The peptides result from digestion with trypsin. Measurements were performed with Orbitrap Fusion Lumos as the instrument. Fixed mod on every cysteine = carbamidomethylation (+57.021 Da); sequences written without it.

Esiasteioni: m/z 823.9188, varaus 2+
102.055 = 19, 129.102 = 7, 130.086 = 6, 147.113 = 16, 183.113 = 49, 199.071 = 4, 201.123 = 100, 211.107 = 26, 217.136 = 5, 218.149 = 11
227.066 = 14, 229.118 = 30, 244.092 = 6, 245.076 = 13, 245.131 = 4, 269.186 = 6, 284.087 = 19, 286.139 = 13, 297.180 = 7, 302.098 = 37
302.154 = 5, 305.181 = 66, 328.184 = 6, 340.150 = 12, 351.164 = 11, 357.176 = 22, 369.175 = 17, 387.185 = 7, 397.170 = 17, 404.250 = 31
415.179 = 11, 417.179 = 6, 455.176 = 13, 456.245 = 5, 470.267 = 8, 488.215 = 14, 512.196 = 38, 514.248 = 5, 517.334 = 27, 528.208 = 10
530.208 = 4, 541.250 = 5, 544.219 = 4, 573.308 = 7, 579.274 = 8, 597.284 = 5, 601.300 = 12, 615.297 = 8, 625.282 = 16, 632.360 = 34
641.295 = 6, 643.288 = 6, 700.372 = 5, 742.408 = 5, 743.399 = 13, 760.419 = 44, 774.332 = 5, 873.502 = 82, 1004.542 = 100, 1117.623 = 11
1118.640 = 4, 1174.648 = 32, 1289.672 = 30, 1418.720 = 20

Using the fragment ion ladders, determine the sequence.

Precursor neutral mass is 1645.823 Da (m/z 823.9188, charge state 2+).

y ladder, starting at 19.018 for water plus a proton, read from the C-terminus:
y1 147.113: +128.095 = K
y2 218.149: +71.036 = A
y3 305.181: +87.032 = S
y4 404.250: +99.069 = V
y5 517.334: +113.084 = L/I
y6 632.360: +115.026 = D
y7 760.419: +128.059 = Q
y8 873.502: +113.083 = L/I
y9 1004.542: +131.040 = M
y10 1117.623: +113.081 = L/I
y11 1174.648: +57.025 = G
y12 1289.672: +115.024 = D
y13 1418.720: +129.048 = E
Difference between MH+ and the last y ion: 228.11 = a gap (could be D + L/I, or E + V, or M + P, in either order)

b series, N-terminal end first, starting from the mass of a proton (1.007):
b2 229.118: +228.111 = a gap (could be D + L/I, or E + V, or M + P, in either order)
b? 530.208: +301.090 = a gap (could be D + W, in either order)
b? 643.288: +113.080 = L/I
b? 774.332: +131.044 = M

Reading, N- to C-terminus: (228.111 Da)EDGLMLQDLVSAK (unresolved stretches are given as masses). L stands for leucine or isoleucine, which have the same mass.

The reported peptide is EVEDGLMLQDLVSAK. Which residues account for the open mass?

228.111 Da is EV, whose residues add up to 228.111.
Calculated mass 1645.823 Da; observed 1645.823 Da.

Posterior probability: 99%
Marked peaks: 102.055 = a_1; 129.102 = y_1-H2O; 130.086 = y_1-NH3; 147.113 = y_1; 201.123 = a_2; 211.107 = b_2-H2O; 217.136 = int(LM-CO); 218.149 = y_2; 227.066 = int(ED-H2O); 229.118 = b_2; 244.092 = int(QD); 245.076 = int(ED); 245.131 = int(LM); 284.087 = int(EDG-H2O); 286.139 = int(DGL); 302.098 = int(EDG); 302.154 = int(GLM); 305.181 = y_3; 328.184 = int(DLV); 340.150 = b_3-H2O; 357.176 = int(LQD); 404.250 = y_4; 415.179 = int(EDGL); 417.179 = int(DGLM); 455.176 = b_4-H2O; 456.245 = int(QDLV); 488.215 = int(MLQD); 512.196 = b_5-H2O; 517.334 = y_5; 530.208 = b_5; 615.297 = a_6; 625.282 = b_6-H2O; 632.360 = y_6; 643.288 = b_6; 742.408 = y_7-H2O; 743.399 = y_7-NH3; 760.419 = y_7; 774.332 = b_7; 873.502 = y_8; 1004.542 = y_9; 1117.623 = y_10; 1174.648 = y_11; 1289.672 = y_12; 1418.720 = y_13